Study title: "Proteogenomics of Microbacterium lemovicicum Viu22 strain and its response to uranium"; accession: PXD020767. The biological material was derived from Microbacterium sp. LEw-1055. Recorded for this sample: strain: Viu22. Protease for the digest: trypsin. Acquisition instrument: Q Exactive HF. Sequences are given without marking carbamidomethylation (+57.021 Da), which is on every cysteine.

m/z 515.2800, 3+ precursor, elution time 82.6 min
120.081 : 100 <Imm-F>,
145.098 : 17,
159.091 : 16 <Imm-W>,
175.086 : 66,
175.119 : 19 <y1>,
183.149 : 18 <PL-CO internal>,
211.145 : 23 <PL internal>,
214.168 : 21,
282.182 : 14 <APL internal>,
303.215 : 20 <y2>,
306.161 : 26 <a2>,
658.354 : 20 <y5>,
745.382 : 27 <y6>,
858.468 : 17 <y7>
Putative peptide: FWAPLALSPEEKR (good, 90%)
Elemental formula: C73H110N18O19; Error: -0.8 ppm; Matched intensity: 74%; Order not fixed by the main ion series: F1-A6, P9-E11